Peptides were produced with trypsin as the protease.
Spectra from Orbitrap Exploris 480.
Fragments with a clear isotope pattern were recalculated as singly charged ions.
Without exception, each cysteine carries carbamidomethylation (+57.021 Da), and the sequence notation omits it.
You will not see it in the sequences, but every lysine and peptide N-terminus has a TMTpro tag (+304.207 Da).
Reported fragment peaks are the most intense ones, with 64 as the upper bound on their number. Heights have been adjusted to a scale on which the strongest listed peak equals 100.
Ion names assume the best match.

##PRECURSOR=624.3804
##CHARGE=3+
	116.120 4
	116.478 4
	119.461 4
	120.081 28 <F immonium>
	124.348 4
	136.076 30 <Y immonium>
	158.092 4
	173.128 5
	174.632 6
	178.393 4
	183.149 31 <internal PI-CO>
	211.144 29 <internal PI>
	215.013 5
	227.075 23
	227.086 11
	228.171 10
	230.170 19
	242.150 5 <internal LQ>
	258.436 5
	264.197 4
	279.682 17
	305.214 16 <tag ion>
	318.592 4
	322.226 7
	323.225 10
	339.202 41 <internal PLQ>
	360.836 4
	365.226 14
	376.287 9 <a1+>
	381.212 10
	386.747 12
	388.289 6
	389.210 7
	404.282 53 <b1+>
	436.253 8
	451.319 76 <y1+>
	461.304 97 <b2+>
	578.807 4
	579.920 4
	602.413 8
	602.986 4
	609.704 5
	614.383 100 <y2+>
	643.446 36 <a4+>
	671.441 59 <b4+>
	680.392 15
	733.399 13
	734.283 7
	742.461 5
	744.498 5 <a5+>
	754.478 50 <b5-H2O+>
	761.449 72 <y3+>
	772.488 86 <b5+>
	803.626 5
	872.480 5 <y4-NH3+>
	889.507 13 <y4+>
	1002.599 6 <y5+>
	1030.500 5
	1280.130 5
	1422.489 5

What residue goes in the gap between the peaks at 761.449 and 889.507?
Taking the difference yields 128.058, in agreement with glutamine (Q), residue mass 128.059.

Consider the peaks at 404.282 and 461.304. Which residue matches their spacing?
Gap 57.022: glycine (G), residue mass 57.021.

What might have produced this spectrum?
VGPITPLQFYK [99%]

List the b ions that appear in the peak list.
b1, b2, b4 and b5.